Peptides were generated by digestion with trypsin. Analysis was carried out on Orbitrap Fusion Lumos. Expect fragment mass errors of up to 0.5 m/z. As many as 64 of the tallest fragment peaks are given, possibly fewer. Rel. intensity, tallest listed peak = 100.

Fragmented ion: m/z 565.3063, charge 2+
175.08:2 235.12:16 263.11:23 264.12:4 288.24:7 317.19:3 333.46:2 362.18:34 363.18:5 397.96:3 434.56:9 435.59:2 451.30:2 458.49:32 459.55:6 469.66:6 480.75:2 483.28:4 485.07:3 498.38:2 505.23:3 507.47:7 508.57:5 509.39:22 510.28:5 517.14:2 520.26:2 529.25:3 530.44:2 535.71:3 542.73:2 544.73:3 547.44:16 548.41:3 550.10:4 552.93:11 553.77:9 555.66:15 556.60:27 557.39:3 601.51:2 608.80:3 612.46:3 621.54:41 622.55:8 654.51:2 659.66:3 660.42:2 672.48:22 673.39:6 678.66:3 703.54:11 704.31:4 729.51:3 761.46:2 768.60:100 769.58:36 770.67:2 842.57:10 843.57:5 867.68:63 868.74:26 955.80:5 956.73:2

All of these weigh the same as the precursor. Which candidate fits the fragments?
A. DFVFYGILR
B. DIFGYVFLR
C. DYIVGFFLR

A fits best.

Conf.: 0.99
Fragment assignments:
ion	m/z
y2	288.24
y4	458.49
y5	621.54
y6	768.60
y7	867.68
y7++	434.56
b2	263.11
b3	362.18
b4	509.39
b5	672.48
b6	729.51
b7	842.57
b5-H2O	654.51
a2	235.12
p-H2O++	556.60
b3 isotope	363.18
y4 isotope	459.55
b4 isotope	510.28
y5 isotope	622.55
b5 isotope	673.39
y6 isotope	769.58
b7 isotope	843.57
y7 isotope	868.74